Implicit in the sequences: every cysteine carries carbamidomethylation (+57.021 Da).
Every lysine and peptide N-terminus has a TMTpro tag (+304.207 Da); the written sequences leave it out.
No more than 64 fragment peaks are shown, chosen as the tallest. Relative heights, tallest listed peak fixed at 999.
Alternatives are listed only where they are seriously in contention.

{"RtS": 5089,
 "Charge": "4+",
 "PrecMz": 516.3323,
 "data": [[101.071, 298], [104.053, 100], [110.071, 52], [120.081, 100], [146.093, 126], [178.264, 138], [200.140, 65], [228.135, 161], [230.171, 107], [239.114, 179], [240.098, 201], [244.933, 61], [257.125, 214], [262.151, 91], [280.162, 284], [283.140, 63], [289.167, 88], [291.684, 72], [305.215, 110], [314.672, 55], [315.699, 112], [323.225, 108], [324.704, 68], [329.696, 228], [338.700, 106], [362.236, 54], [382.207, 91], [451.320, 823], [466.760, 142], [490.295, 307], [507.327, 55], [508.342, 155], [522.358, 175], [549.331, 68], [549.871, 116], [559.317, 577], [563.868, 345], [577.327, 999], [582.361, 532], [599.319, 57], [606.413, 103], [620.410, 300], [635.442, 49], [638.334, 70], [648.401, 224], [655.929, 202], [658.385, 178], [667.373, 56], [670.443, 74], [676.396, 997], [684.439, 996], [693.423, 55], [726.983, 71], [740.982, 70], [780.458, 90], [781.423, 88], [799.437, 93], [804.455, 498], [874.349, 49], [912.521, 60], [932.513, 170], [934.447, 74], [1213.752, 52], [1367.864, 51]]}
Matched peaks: 451.32 (y1 +K); 582.36 (y2 +M); 291.68 (y2++); 507.33 (b6++); 563.87 (b7++ +L); 620.41 (b8++ +I); 655.93 (b9++ +A); 1367.86 (b10 +G); 684.44 (b10++); 740.98 (b11++ +I); 101.07 (imm Q); 104.05 (imm M); 305.22 (cleaved tag)
Assignment: LQLRPTLIAGIMK
Est. probability: 99%
Modified residues: only the fixed ones
Formula: C82[13C]14H170N20[15N]4O22S
Theoretical neutral mass: 2061.2993 Da
Precursor mass error: +0.4 ppm
Matched intensity: 32%
Backbone bonds with an ion: 7 of 12
Protein: Glutathione S-transferase kappa 1 (Gstk1, Q9DCM2)
Position in protein: 37-49
Taxon: Mus musculus
Measured neutral mass: 2061.300 Da
Order not shown by the fragments: L1-T6

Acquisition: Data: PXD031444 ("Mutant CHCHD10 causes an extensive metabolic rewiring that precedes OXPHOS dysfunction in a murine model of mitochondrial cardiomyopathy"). The sample derives from Mus musculus. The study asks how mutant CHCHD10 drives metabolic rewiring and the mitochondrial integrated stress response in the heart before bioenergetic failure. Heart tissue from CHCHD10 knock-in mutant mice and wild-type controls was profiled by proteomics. Conditions of this sample: material: heart. The enzyme used for digestion was trypsin. Run on Orbitrap Fusion Lumos, fragmented with HCD.